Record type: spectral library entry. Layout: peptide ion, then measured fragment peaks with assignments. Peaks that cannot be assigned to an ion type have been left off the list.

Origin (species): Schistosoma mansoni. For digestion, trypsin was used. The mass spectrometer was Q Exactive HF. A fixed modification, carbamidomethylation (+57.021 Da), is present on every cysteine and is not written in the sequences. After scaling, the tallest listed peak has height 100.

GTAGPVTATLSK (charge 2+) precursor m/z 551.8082
84.08 11 immonium K-NH3
86.10 21 immonium L/I
127.09 9 internal GP-CO
129.10 23 y1-H2O
130.09 7 y1-NH3
141.07 26 b2-H2O
147.11 9 y1
155.08 15 internal GP
159.08 16 b2
169.13 22 internal PV-CO
197.13 9 internal PV
212.10 22 b3-H2O
234.14 13 y2
254.15 4 internal GPV
256.13 3 internal TAT-H2O
269.12 5 b4-H2O
274.14 3 internal TAT
280.17 4 internal PVT-H2O
287.13 7 b4
298.18 5 internal PVT
347.23 6 y3
369.21 6 internal PVTA
408.74 7 y8^2
448.28 19 y4
470.26 5 internal PVTAT
519.31 19 y5
602.35 6 y6-H2O
620.36 100 y6
719.43 35 y7
816.48 54 y8
855.50 3 y9-H2O
873.50 56 y9
944.54 24 y10
P(correct): 99%

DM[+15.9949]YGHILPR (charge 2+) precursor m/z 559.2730
158.09 6 y1-NH3
175.12 41 y1
199.07 8 b2-CH4SO
255.14 13 y2-NH3
263.07 27 b2
272.17 53 y2
318.20 13 y5^2
346.71 7 y6^2
385.26 34 y3
428.25 9 y7^2
498.34 67 y4
527.28 34 p-CH4SO^2
556.21 9 b5-CH4SO
635.40 49 y5
692.42 100 y6
733.30 10 b6
855.48 55 y7
P(correct): 99%